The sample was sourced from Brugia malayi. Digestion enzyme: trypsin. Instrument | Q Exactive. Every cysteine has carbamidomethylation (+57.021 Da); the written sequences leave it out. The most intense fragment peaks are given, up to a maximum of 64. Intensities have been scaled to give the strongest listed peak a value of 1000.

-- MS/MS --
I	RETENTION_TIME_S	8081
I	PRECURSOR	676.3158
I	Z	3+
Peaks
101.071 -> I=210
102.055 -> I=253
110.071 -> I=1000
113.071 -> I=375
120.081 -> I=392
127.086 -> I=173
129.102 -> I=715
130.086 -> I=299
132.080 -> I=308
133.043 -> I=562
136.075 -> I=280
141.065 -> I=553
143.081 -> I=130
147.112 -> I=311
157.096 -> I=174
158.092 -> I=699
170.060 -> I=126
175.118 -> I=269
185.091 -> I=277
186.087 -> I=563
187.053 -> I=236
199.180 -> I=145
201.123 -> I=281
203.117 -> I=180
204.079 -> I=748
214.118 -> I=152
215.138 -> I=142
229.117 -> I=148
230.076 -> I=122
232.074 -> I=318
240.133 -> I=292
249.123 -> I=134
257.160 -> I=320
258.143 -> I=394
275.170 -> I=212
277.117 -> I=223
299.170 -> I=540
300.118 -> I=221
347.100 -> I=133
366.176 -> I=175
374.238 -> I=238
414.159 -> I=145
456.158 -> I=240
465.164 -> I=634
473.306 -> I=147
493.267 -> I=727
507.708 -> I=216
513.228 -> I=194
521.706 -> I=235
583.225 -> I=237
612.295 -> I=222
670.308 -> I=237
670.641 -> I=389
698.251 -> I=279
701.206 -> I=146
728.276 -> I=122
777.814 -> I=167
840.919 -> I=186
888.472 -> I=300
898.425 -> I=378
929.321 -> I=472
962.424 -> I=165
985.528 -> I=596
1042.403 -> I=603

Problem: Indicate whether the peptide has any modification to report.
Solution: No reportable modification.

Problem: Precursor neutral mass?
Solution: 2025.926 Da [(m/z − 1.00728) × 3].

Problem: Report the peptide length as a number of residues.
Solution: It contains 18 residues.

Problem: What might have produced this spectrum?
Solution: {"CADGCHLDLPSDNVVVQK": "99%"}

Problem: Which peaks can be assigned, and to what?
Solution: y(1) +K (147.112), y(2) +Q (275.170), y(3) +V (374.238), y(4) +V (473.306), y(8) (888.472), y(9) +P (985.528), y(9)²⁺ (493.267), y(15)²⁺ (840.919), y(16)²⁺ +D (898.425), b(2) +CA (232.074), b(3) +D (347.100), b(6) +GCH (701.206), b(8) +LD (929.321), b(8)²⁺ (465.164), b(9) +L (1042.403), b(9)²⁺ (521.706), b(13)²⁺ (728.276), b(14)²⁺ +V (777.814), y(1)-H2O (129.102), y(1)-NH3 (130.086), y(2)-H2O (257.160), y(2)-NH3 (258.143), b(8)-H2O²⁺ (456.158), a(1) (133.043), a(2) (204.079), precursor-H2O³⁺ (670.308), precursor-NH3³⁺ (670.641), int. PS-CO (157.096), int. PS (185.091), int. LD-CO (201.123), int. NV (214.118), int. LD (229.117), int. DN (230.076), int. PSD (300.118), int. HLD (366.176), int. PSDN (414.159), int. PSDNV (513.228), int. PSDNVV (612.295), immonium Q (101.071), immonium H (110.071)

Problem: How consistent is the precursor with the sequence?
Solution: The m/z should be 676.3155 in theory, so the error is +0.4 ppm.